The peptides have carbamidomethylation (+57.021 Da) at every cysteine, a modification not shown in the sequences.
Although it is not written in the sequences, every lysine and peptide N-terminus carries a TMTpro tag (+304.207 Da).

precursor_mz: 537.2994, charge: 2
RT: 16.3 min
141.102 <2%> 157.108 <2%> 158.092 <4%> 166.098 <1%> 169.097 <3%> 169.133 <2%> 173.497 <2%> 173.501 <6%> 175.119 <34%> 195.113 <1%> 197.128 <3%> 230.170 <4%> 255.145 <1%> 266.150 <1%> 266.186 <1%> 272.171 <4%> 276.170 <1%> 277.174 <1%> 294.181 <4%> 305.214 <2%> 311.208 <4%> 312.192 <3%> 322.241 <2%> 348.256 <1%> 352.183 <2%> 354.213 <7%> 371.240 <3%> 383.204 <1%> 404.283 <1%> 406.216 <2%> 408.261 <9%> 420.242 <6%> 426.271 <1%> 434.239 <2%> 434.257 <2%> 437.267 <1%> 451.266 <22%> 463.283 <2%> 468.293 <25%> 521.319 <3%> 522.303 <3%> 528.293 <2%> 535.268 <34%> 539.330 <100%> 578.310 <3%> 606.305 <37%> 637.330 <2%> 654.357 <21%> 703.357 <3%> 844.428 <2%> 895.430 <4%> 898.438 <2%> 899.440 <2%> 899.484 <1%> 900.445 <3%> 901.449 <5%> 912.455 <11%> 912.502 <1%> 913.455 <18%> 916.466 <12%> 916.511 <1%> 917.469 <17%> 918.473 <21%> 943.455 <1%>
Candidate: DDAPPVR 0.99
Elemental formula: C40[13C]7H77N11[15N]2O15 | Error: +0.5 ppm | Intensity explained: 67% | Bond coverage: 5 of 6 | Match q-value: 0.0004 | Stretches of unproven order: P5-V6
Peak labels: y1 +R at 175.119, y3 +PV at 371.240, y4 +P at 468.293, y5 +A at 539.330, y6 +D at 654.357, b1 +D at 420.242, b2 +D at 535.268, b3 +A at 606.305, b4 +P at 703.357, b6 +PV at 899.484, y1-H2O at 157.108, y1-NH3 at 158.092, y3-NH3 at 354.213, y4-NH3 at 451.266, y5-NH3 at 522.303, y6-NH3 at 637.330, a3 at 578.310, prec-H2O 2+ at 528.293, int AP-CO at 141.102, int AP at 169.097, int PV-CO at 169.133, int PP at 195.113, int PV at 197.128, int APP at 266.150, int PPV at 294.181, whole tag at 305.214

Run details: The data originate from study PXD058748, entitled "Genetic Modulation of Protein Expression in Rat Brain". Organism of origin: Rattus norvegicus. Recorded for this sample: material: whole brain. Protease used: trypsin. Spectra were acquired by HCD fragmentation; the instrument was Orbitrap Fusion.